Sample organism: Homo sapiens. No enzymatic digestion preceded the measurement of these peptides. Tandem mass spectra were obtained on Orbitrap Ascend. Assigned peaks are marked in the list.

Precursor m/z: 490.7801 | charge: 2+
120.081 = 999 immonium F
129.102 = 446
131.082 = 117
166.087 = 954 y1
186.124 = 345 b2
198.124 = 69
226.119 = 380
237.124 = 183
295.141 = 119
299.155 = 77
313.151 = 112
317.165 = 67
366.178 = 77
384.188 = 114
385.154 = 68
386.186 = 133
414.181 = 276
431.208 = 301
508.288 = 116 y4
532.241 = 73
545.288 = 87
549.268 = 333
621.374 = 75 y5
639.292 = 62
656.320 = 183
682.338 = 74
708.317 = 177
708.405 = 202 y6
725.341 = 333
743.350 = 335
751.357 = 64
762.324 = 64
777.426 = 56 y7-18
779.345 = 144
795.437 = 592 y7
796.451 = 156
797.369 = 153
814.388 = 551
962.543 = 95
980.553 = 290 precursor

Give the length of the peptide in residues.
Length: 9 residues.

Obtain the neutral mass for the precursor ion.
979.546 Da, the result of (m/z minus 1.00728) times 2.

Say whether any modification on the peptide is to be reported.
No, there is none to report.

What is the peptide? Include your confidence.
GKSSIVSRF - confident, 99%
Further peaks fit a co-eluting peptide: GKMNPQSAF [z=2] - 237.12: y2 | 317.17: b3 | 431.21: b4 | 549.27: y5 | 656.32: b6 | 743.35: b7 | 814.39: b8